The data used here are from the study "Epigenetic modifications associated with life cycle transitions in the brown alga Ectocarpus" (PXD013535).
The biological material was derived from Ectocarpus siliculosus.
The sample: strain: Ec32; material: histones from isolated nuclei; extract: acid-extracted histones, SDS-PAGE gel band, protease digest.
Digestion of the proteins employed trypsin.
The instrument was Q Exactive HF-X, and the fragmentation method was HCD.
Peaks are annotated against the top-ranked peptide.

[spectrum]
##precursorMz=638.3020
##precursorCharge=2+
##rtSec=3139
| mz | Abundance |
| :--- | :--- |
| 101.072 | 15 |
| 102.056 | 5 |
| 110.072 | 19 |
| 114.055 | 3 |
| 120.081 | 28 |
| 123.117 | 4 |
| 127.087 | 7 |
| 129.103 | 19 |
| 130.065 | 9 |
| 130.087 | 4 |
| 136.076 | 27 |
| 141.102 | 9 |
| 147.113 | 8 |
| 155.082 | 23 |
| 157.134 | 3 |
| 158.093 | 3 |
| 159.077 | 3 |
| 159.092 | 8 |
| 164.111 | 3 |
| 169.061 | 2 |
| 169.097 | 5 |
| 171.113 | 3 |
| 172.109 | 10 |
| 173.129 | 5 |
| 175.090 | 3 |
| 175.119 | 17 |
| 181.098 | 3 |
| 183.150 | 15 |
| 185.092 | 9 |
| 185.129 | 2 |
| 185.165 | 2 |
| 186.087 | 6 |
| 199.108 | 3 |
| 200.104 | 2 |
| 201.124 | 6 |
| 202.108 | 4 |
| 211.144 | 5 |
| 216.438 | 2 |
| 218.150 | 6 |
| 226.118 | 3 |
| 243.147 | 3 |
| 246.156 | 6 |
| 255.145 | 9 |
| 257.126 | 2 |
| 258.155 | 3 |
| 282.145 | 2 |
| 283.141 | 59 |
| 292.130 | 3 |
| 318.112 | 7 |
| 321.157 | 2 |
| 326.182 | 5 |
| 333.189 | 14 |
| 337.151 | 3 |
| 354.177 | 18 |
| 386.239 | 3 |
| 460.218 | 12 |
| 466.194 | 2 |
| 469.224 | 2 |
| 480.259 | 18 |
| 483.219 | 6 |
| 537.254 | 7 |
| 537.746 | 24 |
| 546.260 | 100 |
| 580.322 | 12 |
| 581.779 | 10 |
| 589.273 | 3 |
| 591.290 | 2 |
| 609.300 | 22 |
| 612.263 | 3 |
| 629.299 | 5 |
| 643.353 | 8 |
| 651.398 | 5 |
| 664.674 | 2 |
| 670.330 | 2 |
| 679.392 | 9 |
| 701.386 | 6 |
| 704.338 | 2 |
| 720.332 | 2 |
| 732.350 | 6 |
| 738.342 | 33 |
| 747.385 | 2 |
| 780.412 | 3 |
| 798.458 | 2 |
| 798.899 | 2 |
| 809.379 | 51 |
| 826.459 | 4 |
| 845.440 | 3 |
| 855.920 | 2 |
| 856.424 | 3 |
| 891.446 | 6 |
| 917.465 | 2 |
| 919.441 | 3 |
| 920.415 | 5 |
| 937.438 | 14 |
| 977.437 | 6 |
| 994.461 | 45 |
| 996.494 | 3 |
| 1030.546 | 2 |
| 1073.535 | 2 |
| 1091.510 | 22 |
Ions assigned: 175.119 y1 +R, 246.156 y2 +A, 333.189 y3 +S, 480.259 y4 +F, 609.300 y5 +E, 738.342 y6 +E, 809.379 y7 +A, 937.438 y8 +Q, 469.224 y8++, 994.461 y9 +G, 1091.510 y10 +P, 546.260 y10++, 581.779 y11++ +A, 114.055 b1 +(+42.01)-A, 185.092 b2 +A, 282.145 b3 +P, 158.093 y1-NH3, 591.290 y5-H2O, 720.332 y6-H2O, 920.415 y8-NH3, 460.218 y8-H2O++, 977.437 y9-NH3, 537.254 y10-H2O++, 537.746 y10-NH3++, 321.157 b4-H2O, 629.299 precursor-H2O++, 127.087 int. PG-CO, 141.102 int. AP-CO, 155.082 int. PG, 159.077 int. SA, 169.097 int. AP, 172.109 int. QA-CO, 186.087 int. GQ, 200.104 int. QA, 226.118 int. APG, 257.126 int. GQA, 283.141 int. PGQ, 354.177 int. APGQ, 483.219 int. PGQAE, 612.263 int. PGQAEE, 101.072 immonium Q, 102.056 immonium E, 120.081 immonium F
Rank 1: (+42.01)-AAPGQAEEFSAR (prob. 99%)
Molecular formula: C54H82N16O20
Theoretical neutral mass: 1274.5891 Da
Share of listed intensity explained: 68%
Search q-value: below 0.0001
From protein: Uncharacterized protein (Esi_0022_0051, D8LID8)